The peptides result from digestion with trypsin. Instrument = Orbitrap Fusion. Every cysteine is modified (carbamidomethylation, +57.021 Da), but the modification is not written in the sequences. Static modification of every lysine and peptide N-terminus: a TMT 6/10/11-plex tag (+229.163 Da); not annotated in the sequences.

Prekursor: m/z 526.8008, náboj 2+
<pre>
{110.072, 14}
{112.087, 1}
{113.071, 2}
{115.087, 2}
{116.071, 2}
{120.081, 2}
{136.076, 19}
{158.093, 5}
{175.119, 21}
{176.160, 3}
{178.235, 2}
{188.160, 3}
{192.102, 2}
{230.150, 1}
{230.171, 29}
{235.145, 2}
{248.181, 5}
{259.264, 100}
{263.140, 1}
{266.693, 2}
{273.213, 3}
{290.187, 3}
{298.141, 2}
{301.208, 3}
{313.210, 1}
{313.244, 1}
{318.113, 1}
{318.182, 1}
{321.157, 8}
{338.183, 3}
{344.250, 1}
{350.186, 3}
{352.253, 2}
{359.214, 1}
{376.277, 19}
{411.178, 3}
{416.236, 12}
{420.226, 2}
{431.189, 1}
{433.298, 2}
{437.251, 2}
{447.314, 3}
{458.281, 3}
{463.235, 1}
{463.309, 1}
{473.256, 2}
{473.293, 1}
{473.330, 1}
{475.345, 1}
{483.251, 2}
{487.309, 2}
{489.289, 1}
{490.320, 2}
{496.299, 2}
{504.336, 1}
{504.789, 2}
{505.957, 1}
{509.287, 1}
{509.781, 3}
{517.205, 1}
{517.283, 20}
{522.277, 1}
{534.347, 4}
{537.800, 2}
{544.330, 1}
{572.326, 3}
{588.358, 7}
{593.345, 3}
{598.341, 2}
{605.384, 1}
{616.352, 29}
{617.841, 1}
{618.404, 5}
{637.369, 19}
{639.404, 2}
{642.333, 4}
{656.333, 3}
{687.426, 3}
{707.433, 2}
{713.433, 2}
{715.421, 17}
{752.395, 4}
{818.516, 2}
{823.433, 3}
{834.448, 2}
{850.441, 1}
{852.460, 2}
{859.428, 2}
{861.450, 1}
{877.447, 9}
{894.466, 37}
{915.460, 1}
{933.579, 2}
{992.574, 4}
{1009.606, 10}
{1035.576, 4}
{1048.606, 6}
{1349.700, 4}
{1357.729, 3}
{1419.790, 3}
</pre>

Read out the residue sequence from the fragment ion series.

A precursor at m/z 526.8008 with charge 2+ means a neutral mass of 1051.587 Da.

Series: y; read from: C-terminus; start: water plus a proton (19.018):
y1 175.119: +156.101 = R
y2 338.183: +163.064 = Y
y3 437.251: +99.068 = V
y5 637.369: +200.118 = possibly L/I + S, or T + V (order not shown)
y6 752.395: +115.026 = D
Interval from the last y ion to the full peptide (MH+): 300.20 = A with the terminal +229.16

b series, N-terminal end first, starting from the mass of a proton (1.007):
b1 301.208: +300.201 = A with the terminal +229.16
b2 416.236: +115.028 = D
b3 517.283: +101.047 = T
b4 616.352: +99.069 = V
b5 715.421: +99.069 = V
From the last b ion up to MH+ less water: 319.16 = possibly R + Y (order not shown)

The spectrum matches ADTVVYR, whose calculated mass is 1051.586 Da.

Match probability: 99%
Assigned peaks: 112.09: immonium R-NH3, 136.08: immonium Y, 158.09: y_1-NH3, 175.12: y_1, 230.17: intact tag, 273.21: a_1, 301.21: b_1, 321.16: y_2-NH3, 338.18: y_2, 416.24: b_2, 420.23: y_3-NH3, 437.25: y_3, 489.29: a_3, 517.28: b_3, 588.36: a_4, 598.34: b_4-H2O, 616.35: b_4, 637.37: y_5, 687.43: a_5, 715.42: b_5, 752.40: y_6